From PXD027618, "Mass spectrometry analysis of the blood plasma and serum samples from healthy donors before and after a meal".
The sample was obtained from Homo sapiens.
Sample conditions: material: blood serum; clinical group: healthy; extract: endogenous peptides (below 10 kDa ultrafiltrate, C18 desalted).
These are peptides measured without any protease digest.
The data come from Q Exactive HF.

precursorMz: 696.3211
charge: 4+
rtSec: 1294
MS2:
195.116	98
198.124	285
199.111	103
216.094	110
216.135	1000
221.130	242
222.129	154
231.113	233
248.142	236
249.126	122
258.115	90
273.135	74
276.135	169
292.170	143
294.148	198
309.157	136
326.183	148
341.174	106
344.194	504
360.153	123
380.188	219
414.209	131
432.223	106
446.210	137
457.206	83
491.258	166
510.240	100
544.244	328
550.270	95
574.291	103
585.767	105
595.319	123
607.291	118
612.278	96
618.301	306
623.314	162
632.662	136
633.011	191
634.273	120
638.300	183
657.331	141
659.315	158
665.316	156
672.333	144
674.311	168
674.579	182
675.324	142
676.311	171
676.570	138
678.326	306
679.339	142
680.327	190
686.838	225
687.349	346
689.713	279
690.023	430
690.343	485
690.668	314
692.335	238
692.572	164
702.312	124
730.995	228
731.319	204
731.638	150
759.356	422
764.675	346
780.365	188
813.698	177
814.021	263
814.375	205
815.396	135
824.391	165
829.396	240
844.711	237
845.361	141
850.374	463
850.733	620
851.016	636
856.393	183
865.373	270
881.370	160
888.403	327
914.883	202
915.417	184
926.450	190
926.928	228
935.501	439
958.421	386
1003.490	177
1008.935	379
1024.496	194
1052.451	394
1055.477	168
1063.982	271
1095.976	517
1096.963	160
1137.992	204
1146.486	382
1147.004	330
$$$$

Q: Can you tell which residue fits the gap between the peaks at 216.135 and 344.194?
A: The residue mass of glutamine (Q) is 128.059, which matches the gap of 128.059.

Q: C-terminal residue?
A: Methionine [M].

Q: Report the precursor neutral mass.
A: It comes to 2781.255 Da, via (m/z − 1.00728) × 4.

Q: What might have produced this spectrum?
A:
- SKQFTSSTSYNRGDSTFESKSYKM[Oxidation], probability 0.99

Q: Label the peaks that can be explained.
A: b2-H2O+ at 198.124 | b2-NH3+ at 199.111 | b2+ at 216.135 | y2-H2O+ at 276.135 | y2+ at 294.148 | b3-H2O+ at 326.183 | b3+ at 344.194 | y6++ at 380.188 | y3+ at 457.206 | b4+ at 491.258 | y4+ at 544.244 | b5-H2O+ at 574.291 | y10++ at 612.278 | y5+ at 672.333 | b6+ at 679.339 | y19+++ at 730.995 | y6+ at 759.356 | y20+++ at 764.675 | b14++ at 780.365 | y21+++ at 813.698 | y14-H2O++ at 824.391 | b8-NH3+ at 850.374 | y22+++ at 856.393 | b16-H2O++ at 865.373 | y7+ at 888.403 | y16++ at 958.421 | y17++ at 1008.935 | y18++ at 1052.451 | y19-CH4SO++ at 1063.982 | y19++ at 1095.976 | y20-NH3++ at 1137.992 | y20++ at 1146.486

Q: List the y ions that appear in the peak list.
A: y2, y3, y4, y5, y6, y7, y10, y16, y17, y18, y19, y20, y21 and y22.

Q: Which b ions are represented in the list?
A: b2, b3, b4, b6 and b14.

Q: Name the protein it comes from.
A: Fibrinogen alpha chain (FGA, P02671), residues 580 to 603.